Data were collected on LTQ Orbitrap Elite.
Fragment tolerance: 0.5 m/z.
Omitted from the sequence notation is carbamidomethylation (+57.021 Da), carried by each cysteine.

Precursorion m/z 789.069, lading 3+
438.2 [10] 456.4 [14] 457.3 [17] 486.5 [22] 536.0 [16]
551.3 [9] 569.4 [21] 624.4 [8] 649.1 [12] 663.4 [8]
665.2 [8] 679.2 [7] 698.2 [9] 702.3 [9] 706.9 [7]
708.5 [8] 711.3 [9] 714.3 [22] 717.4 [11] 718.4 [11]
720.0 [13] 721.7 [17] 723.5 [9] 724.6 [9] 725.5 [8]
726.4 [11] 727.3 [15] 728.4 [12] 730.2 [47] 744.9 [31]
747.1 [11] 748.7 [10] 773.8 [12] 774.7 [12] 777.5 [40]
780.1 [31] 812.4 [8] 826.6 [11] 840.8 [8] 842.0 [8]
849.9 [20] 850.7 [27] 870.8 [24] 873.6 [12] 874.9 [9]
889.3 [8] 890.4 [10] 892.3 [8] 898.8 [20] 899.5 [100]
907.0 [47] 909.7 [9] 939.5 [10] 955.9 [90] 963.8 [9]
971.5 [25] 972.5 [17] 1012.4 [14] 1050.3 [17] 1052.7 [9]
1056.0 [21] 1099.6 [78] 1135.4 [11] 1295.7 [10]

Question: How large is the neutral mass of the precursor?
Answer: 2364.185 Da. Working: subtract the proton mass 1.00728 from the m/z, then multiply by 3.

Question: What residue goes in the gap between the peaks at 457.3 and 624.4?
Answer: With a residue mass of 167.0, serine (S) with phosphorylation matches the gap of 167.1.

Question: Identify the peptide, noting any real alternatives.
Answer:
- PASSLIGAEILQDVPIHS[Phospho]PANR (99%)

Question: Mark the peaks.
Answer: y17(2+) at 955.9, y17-98(2+) at 907.0, y8 at 971.5, y15(2+) at 870.8, y12(2+) at 714.3, y19(2+) at 1056.0, b6 at 569.4, y13-98(2+) at 721.7, y20-98(2+) at 1050.3, y4 at 457.3, y9(2+) at 536.0, b5 at 456.4, y18(2+) at 1012.4, y8-98 at 873.6, b13 at 1295.7, b10 at 939.5, b14(2+) or y19-18(3+) at 698.2, b11 at 1052.7, b6-18 or y14-18(3+) at 551.3, y6-98 at 663.4, y5 at 624.4

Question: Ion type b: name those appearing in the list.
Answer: b5, b6, b10, b11 and b13.

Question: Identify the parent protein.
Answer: Protein NPAT (Npat, Q8BMA5), residues 1232 to 1253.

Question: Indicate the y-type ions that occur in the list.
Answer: y4, y5, y8, y9, y12, y15, y17, y18 and y19.

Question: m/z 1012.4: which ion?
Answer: The peak at m/z 1012.4 comes from y18(2+), that is, the last 18 residues (LIGAEILQDVPIHSPANR), charge 2+.